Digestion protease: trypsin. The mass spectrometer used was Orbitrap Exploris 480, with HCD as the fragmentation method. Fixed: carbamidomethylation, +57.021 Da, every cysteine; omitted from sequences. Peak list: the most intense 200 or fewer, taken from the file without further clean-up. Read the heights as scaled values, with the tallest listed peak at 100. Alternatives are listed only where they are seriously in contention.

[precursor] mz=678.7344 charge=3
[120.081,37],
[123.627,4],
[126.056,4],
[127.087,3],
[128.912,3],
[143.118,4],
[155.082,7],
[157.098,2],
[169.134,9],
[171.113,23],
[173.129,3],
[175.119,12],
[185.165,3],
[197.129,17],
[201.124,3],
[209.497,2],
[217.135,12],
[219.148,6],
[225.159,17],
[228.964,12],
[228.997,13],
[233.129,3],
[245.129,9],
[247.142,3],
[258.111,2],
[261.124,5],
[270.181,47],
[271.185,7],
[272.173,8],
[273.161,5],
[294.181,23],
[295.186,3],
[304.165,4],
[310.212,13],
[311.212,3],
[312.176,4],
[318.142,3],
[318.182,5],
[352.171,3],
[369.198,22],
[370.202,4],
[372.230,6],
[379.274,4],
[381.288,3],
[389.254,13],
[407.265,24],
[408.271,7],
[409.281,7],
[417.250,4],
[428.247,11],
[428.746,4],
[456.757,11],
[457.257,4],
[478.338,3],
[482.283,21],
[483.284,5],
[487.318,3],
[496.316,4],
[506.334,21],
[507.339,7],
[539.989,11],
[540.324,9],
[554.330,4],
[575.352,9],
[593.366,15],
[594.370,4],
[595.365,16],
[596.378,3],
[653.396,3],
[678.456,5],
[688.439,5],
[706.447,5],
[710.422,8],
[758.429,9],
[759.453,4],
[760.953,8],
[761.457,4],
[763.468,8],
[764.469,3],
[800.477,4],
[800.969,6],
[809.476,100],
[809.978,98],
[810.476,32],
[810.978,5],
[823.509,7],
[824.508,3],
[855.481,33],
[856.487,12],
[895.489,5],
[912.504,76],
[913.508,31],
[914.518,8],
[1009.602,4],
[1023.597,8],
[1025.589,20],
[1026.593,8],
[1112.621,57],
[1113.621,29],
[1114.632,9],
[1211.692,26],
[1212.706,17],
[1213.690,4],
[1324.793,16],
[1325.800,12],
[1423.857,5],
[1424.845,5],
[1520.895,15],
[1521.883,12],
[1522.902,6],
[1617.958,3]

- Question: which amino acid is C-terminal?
  Residue: arginine (R).

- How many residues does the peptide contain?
  The peptide has 19 residues.

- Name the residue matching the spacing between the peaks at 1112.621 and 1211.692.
  The spacing of 99.071 matches valine (V), whose residue mass is 99.068.

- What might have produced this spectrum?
  LGVFPPVLVSIGPYLLGHR (confidence 99%)

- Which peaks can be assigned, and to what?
  imm(F) = 120.081, internal GP-CO = 127.087, a2 = 143.118, internal GP = 155.082, internal GV = 157.098, internal PV-CO = 169.134, b2 = 171.113, internal SI-CO = 173.129, y1 = 175.119, internal PV = 197.129, internal SI = 201.124, internal FP-CO = 217.135, internal VF-CO = 219.148, y4-NH3++ = 233.129, internal FP = 245.129, internal VF = 247.142, internal PY = 261.124, b3 = 270.181, b3 isotope = 271.185, internal PPV = 294.181, internal PPV isotope = 295.186, internal GVF = 304.165, internal PVL = 310.212, internal PVL isotope = 311.212, y2 = 312.176, y3-NH3 = 352.171, y3 = 369.198, y3 isotope = 370.202, a4 = 389.254, internal PPVL = 407.265, internal PPVL isotope = 408.271, internal PVLV = 409.281, b4 = 417.250, y7++ = 428.247, y7++ isotope = 428.746, y8++ = 456.757, y8++ isotope = 457.257, y4 = 482.283, y4 isotope = 483.284, internal PVLVS = 496.316, internal PPVLV = 506.334, internal PPVLV isotope = 507.339, internal PPVLVS = 593.366, internal PPVLVS isotope = 594.370, y5 = 595.365, b7 = 710.422, y6 = 758.429, y14++ = 760.953, y14++ isotope = 761.457, y15-H2O++ = 800.477, y15-NH3++ = 800.969, y15++ = 809.476, y15++ isotope = 809.978, y15++ 2nd isotope = 810.476, y15++ 3rd isotope = 810.978, b8 = 823.509, b8 isotope = 824.508, y7 = 855.481, y7 isotope = 856.487, y8-NH3 = 895.489, y8 = 912.504, y8 isotope = 913.508, y8 2nd isotope = 914.518, b10 = 1009.602, y9 = 1025.589, y9 isotope = 1026.593, y10 = 1112.621, y10 isotope = 1113.621, y10 2nd isotope = 1114.632, y11 = 1211.692, y11 isotope = 1212.706, y13 = 1423.857, y14 = 1520.895, y15 = 1617.958